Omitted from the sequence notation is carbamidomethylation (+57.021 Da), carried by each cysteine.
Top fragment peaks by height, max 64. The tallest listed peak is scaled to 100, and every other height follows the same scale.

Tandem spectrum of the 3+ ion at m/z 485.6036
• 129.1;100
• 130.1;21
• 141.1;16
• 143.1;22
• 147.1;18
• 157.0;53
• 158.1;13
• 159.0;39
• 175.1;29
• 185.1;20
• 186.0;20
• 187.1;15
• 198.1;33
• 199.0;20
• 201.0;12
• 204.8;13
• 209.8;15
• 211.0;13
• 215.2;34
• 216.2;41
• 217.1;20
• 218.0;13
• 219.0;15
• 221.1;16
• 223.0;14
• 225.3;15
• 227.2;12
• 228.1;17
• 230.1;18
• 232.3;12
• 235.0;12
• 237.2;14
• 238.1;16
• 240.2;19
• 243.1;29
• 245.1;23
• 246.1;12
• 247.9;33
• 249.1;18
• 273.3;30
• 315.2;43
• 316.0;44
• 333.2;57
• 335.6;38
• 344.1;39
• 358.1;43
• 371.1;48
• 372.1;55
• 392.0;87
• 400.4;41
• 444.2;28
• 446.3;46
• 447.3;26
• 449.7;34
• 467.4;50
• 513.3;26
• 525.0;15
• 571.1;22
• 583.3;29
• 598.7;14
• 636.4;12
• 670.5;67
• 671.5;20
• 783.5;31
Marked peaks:
| m/z | ion |
|---|---|
| 175.1 | y1 |
| 198.1 | b2-H2O |
| 216.2 | b2 |
| 232.3 | y2 |
| 315.2 | b3 |
| 333.2 | y3 |
| 335.6 | y6++ |
| 446.3 | y4 |
| 513.3 | y9++ |
| 571.1 | y10++ |
| 583.3 | y5 |
| 670.5 | y6 |
| 671.5 | y6 13C |
| 783.5 | y7 |
Call: SKVDELLSHITGR
Confidence: 99%
Modified residues: none; Theoretical neutral mass: 1453.7889 Da; Mass error: +0.1 ppm; Matched intensity: 27%; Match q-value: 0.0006; Source protein: Uncharacterized protein (FOXG_12265, A0A0J9WRL6); Location: 252-264; Species: Fusarium oxysporum; Observed mass: 1453.789 Da; Residues whose order the peaks leave open: S1-K2, E5-L6

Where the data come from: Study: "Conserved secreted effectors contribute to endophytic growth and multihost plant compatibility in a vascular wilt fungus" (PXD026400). The sample was prepared from Fusarium oxysporum f. sp. lycopersici 4287. The enzyme used for digestion was trypsin. Instrument: LTQ Orbitrap Elite. Fragment masses are of low resolution, good to about 0.5 m/z.